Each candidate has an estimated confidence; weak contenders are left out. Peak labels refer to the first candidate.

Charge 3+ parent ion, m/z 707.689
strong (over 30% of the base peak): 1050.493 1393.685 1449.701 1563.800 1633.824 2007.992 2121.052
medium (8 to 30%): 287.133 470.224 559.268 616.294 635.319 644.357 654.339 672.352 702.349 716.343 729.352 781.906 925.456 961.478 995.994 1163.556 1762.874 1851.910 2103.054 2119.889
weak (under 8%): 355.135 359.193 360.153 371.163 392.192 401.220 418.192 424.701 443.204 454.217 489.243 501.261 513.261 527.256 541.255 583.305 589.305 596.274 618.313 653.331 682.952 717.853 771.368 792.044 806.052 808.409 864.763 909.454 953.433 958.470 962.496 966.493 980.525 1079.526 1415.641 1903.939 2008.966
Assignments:
- 371.163: y3+ +SQH
- 729.352: y7+
- 953.433: y9+ +SH
- 1050.493: y10+ +P
- 653.331: y13++ +AAL
- 1449.701: y15+ +GS
- 781.906: y16++ +L
- 1633.824: y17+ +A
- 1762.874: y18+ +E
- 925.456: y19++ +S
- 2007.992: y21+ +SA
- 359.193: b4+
- 559.268: b6+ +EA
- 672.352: b7+ +L
- 958.470: b11+
- 424.701: y8-H2O++
- 716.343: y15-H2O++
- 808.409: y17-H2O++
- 1903.939: y20-NH3+
- 995.994: y21-NH3++
- 470.224: b5-H2O+
- 541.255: b6-H2O+
- 654.339: b7-H2O+
- 644.357: a7+
- 2121.052: prec+
- 287.133: int. GSAA
Match: LSASEALGSAALPSHSSAISQH (0.99)
Elemental formula: C89H145N27O33
Theoretical neutral mass: 2120.0498 Da
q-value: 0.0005
Source protein: Alpha-ketoglutarate dehydrogenase component 4 (Kgd4, Q9CQX8)
Specificity: one end was not made by the enzyme

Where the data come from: Sampled organism(s): Mus musculus. The sample: material: sperm from caudal epididymis; time: 8 weeks old; multiplexed genotypes: Tmem232 knockout and wild type. Peptides were generated by digestion with trypsin. Instrument | timsTOF Pro. Fragment peaks have been charge-reduced to 1+ wherever their charge could be determined.